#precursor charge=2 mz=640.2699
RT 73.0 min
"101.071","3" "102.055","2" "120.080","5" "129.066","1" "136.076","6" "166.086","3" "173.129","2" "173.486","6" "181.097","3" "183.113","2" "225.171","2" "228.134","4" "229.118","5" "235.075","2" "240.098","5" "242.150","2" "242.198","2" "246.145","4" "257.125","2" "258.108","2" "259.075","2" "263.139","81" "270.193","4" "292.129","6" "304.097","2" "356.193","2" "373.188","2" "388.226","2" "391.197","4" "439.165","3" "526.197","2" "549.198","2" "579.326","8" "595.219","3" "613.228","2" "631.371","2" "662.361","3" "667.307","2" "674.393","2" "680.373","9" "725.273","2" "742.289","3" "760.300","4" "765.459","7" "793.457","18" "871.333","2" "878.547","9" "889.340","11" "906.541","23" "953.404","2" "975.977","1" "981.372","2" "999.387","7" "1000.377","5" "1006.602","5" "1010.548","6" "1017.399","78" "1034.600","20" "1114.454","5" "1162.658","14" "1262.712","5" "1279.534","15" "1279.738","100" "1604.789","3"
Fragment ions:
101.071,immonium Q
102.055,immonium E
120.080,immonium F
136.076,immonium Y
166.086,y1
235.075,int M(+15.99)S
240.098,int EQ-H2O
258.108,int EQ
263.139,y2
292.129,b2
373.188,y3-H2O
391.197,y3
439.165,b3
526.197,b4
595.219,b5-H2O
613.228,b5
667.307,y5
742.289,b6-H2O
760.300,b6
871.333,b7-H2O
889.340,b7
953.404,b8-CH4SO
999.387,b8-H2O
1000.377,b8-NH3
1017.399,b8
1114.454,b9
1279.534,p
Match: YQM(+15.99)SSFEQPF (0.99)
PTMs: oxidation on M3
Elemental formula: C58H78N12O19S
Error: +2.0 ppm
Explained intensity: 48%
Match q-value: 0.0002
Observed mass: 1278.525 Da
Residues the ladder does not order: Y1-Q2
Looks chimeric with: RLPPDTLLQQV, charge 2, m/z 640.37; its peaks: y2 246.145, b2 270.193, b5 579.326, b6 680.373, b7 793.457, b8 906.541, y9 1010.548, b9 1034.600, b10 1162.658

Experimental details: organism=Homo sapiens. Recorded for this sample: run type: fraction series; strain: SK-N-MC expressing HLA-A*02:01; material: cells; health: Ewing sarcoma; treatment: untreated; extract: HLA class I peptides (bb7.2 immunoprecipitation); fraction: 4. The peptides went into the measurement without being digested by a protease. The instrument used was Orbitrap Fusion.